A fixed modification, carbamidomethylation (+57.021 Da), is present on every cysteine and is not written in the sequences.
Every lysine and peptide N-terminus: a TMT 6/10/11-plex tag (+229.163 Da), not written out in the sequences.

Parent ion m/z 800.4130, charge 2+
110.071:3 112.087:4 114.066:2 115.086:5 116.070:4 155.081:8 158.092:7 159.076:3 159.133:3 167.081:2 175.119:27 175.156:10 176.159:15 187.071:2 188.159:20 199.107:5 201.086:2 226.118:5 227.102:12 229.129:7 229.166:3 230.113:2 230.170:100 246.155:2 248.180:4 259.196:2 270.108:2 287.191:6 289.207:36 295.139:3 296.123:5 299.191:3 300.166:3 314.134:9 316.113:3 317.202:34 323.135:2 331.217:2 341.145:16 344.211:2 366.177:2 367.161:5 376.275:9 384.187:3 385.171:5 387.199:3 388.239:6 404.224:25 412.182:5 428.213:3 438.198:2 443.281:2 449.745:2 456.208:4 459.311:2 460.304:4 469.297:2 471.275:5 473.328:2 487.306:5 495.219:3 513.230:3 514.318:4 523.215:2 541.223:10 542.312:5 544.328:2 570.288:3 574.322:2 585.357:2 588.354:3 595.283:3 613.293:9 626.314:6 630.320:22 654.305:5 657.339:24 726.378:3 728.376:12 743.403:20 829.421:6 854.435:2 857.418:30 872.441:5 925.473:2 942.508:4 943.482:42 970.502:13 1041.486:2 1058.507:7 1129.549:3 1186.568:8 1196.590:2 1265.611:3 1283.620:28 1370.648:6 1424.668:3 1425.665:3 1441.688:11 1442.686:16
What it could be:
- SPGADAELPESAAR, near certain, 99%
Modified residues: only the fixed ones | Monoisotopic mass: 1598.8103 Da | Mass error: +0.7 ppm | Share of listed intensity explained: 74% | Bonds covered: 12 of 13 | Neutral mass: 1598.811 Da | Residues the ladder does not order: P9-E10
Fragment ions:
mz,ion
230.170,cleaved tag
943.482,y9
289.207,a1
317.202,b1
857.418,b7
1283.620,b11
175.119,y1
404.224,y4
657.339,b5
630.320,y6
743.403,y7
341.145,int. PGAD
970.502,b8
728.376,b6
227.102,int. PE
541.223,int. PGADAE
314.134,int. PES
613.293,y6-17
1186.568,y12
155.081,int. PG
1058.507,y10
158.092,y1-17
229.129,y2-17
829.421,a7
412.182,int. PGADA
872.441,y8
226.118,int. PGA
199.107,int. PE-28
385.171,int. PESA
296.123,int. PES-18
471.275,b3
542.312,b4
112.087,immonium R-17
456.208,int. PESAA
942.508,a8
514.318,a4
1129.549,y11
428.213,y8-17^2
159.076,int. SA
726.378,y7-17
300.166,y3-17
1265.611,b11-18
316.113,int. DAE
387.199,y4-17
1041.486,y10-17
854.435,y8-18
443.281,a3
201.086,int. AE
1196.590,b10
925.473,y9-18
187.071,int. AD
246.155,y2
230.113,int. SAA

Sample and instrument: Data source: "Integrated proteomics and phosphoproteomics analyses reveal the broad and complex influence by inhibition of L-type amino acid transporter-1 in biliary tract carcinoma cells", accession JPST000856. The sample under study is from Homo sapiens. Sample details: strain: KKU-213; material: biliary tract cancer cells; extract: IMAC phosphopeptide enrichment. Proteins were cut into peptides with trypsin. Instrument of acquisition: Q Exactive.